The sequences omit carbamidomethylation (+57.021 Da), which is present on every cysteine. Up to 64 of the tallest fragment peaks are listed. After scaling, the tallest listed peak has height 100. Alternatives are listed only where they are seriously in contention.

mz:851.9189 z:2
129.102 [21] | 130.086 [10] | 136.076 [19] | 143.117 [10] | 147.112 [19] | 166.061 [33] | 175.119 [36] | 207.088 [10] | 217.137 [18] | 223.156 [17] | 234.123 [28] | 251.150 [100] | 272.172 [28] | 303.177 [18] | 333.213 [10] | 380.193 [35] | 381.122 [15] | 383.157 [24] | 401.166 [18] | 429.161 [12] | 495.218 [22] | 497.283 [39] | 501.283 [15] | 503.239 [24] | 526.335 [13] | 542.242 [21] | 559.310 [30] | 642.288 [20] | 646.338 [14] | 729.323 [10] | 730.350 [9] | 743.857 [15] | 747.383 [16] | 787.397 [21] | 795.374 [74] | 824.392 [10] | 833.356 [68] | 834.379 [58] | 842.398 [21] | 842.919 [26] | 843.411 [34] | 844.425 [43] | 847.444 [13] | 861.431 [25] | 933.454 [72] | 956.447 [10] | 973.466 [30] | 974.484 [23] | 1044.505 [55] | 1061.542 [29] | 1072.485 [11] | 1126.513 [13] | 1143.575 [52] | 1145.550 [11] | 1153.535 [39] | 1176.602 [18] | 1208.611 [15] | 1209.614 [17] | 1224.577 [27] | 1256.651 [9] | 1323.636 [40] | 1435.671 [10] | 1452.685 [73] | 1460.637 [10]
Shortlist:
1. IHEDFSINTSPESVK (0.99)
Mods: none | Matched intensity: 44% | Backbone bonds with an ion: 12 of 14 | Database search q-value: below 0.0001 | Neutral mass: 1701.823 Da | Stretches of unproven order: P11-E12, S13-V14
Peak assignments: 129.102 -> y1-H2O, 130.086 -> y1-NH3, 147.112 -> y1, 223.156 -> a2, 251.150 -> b2, 333.213 -> y3, 380.193 -> b3, 401.166 -> internal-SPES, 495.218 -> b4, 559.310 -> y5, 642.288 -> b5, 646.338 -> y6, 729.323 -> b6, 747.383 -> y7, 795.374 -> y14^2, 824.392 -> b7-H2O, 842.398 -> b7, 842.919 -> prec-H2O^2, 843.411 -> prec-NH3^2, 861.431 -> y8, 956.447 -> b8, 1061.542 -> y10, 1126.513 -> b10-H2O, 1208.611 -> y11, 1209.614 -> y11 iso1, 1323.636 -> y12, 1435.671 -> y13-NH3, 1452.685 -> y13

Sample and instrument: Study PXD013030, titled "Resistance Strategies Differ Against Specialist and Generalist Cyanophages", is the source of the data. Sample conditions: organism: Synechococcus; treatment: uninfected. Cleaved with trypsin. Acquisition details: instrument Q Exactive, fragmentation HCD.